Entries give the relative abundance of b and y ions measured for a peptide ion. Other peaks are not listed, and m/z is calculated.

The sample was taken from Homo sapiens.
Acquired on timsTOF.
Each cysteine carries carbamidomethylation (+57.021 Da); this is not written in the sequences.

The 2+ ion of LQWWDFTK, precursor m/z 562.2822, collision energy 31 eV
395.229	47	y3
510.256	69	y4
696.335	75	y5
876.404	100	b6
882.414	84	y6

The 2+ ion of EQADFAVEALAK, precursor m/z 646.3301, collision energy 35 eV
218.150	22	y2
258.108	18	b2
329.146	15	b3
331.234	17	y3
402.271	48	y4
444.173	13	b4
531.314	94	y5
591.241	9	b5
630.382	100	y6
662.278	5	b6
701.419	92	y7
761.346	16	b7
848.488	62	y8
890.389	12	b8
961.426	8	b9
963.515	43	y9
1034.552	35	y10
1145.547	25	b11

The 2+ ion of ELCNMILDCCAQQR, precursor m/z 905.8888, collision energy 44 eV
303.178	92	y2
403.165	47	b3
517.208	97	b4
648.248	74	b5
662.304	68	y5
761.332	43	b6
822.335	41	y6
937.361	62	y7
1050.446	72	y8
1163.530	53	y9
1294.570	100	y10
1408.613	10	y11

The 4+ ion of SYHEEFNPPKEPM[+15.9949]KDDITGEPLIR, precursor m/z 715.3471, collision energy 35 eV
388.162	73	b3
498.340	49	y4
502.709	45	b8^2
517.204	8	b4
627.382	45	y5
646.247	21	b5
684.404	100	y6
750.890	96	y13^2
785.452	42	y7
793.315	78	b6
898.536	39	y8
907.358	50	b7
1013.563	21	y9

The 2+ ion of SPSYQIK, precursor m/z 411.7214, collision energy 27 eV
260.197	28	y2
435.187	66	b4
551.319	86	y4
563.246	100	b5
638.351	41	y5
735.404	83	y6

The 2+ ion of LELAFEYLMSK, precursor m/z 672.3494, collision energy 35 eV
243.134	100	b2
356.218	46	b3
574.324	47	b5
641.333	27	y5
703.366	36	b6
770.375	28	y6
866.429	19	b7
917.444	32	y7
988.481	25	y8
1101.565	57	y9
1230.608	69	y10

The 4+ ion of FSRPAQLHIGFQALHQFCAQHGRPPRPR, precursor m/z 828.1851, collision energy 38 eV
469.254	97	b8^2
554.307	61	b10^2
622.378	50	y5
627.841	100	b11^2
666.347	68	y11^2
687.357	61	b6
691.870	52	b12^2
727.389	88	b13^2
739.881	75	y12^2
800.441	95	b7
803.910	65	y13^2
872.440	64	y14^2
928.982	62	y15^2
937.500	88	b8
1130.574	86	y19^2